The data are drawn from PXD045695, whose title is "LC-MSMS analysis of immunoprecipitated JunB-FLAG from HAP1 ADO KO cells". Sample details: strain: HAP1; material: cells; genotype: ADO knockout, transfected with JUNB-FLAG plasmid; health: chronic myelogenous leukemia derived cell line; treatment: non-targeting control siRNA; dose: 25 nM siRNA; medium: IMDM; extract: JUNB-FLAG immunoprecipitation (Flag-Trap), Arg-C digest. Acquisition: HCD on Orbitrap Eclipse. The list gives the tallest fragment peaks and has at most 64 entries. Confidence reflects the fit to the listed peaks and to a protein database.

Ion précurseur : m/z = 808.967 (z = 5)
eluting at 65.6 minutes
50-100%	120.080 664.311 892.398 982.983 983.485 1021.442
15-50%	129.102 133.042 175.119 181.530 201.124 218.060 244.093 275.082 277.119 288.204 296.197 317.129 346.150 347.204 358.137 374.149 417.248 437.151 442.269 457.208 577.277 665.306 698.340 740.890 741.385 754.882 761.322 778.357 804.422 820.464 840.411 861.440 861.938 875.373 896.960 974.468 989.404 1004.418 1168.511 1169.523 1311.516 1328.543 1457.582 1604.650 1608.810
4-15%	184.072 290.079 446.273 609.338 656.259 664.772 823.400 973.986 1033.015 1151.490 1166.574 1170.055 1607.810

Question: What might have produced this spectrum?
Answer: LSLQNTAEIQHC[Carbamidomethyl]LVNAGDVGC[Carbamidomethyl]GVFEC[Carbamidomethyl]FENNSC[Carbamidomethyl]EIR - confident, 99%

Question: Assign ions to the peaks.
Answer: 120.080 (imm(F)); 133.042 (imm(C(cam))); 175.119 (y1); 201.124 (b2); 218.060 (internal GC[Carbamidomethyl]); 244.093 (internal EN); 275.082 (internal GC[Carbamidomethyl]G); 277.119 (internal FE); 288.204 (y2); 296.197 (b3-H2O); 317.129 (internal VGC[Carbamidomethyl]); 358.137 (internal ENN); 374.149 (internal VGC[Carbamidomethyl]G); 417.248 (y3); 437.151 (internal FEC[Carbamidomethyl]); 442.269 (b4); 577.277 (y4); 656.259 (y10-NH3²⁺); 664.311 (y5); 664.772 (y10²⁺); 698.340 (b12²⁺); 754.882 (b13²⁺); 761.322 (y6-NH3); 778.357 (y6); 804.422 (b14²⁺); 840.411 (b8-NH3); 861.440 (b15²⁺); 861.938 (b15²⁺ 13C); 875.373 (y7-NH3); 892.398 (y7); 896.960 (b16²⁺); 973.986 (b18-H2O²⁺); 974.468 (b18-NH3²⁺); 982.983 (b18²⁺); 983.485 (b18²⁺ 13C); 989.404 (y16²⁺); 1004.418 (y8-NH3); 1021.442 (y8); 1151.490 (y9-NH3); 1168.511 (y9); 1169.523 (y9 13C); 1311.516 (y10-NH3); 1328.543 (y10); 1457.582 (y11); 1604.650 (y12); 1607.810 (b14); 1608.810 (b14 13C)

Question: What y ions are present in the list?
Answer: y1, y2, y3, y4, y5, y6, y7, y8, y9, y10, y11, y12 and y16.

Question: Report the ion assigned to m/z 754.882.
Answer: For m/z 754.882, the assignment is b13²⁺: the first 13 residues (LSLQNTAEIQHCL), charge 2+.

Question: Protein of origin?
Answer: Stanniocalcin-2 (STC2, O76061), residues 45 to 79.

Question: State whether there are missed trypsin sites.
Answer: No, none.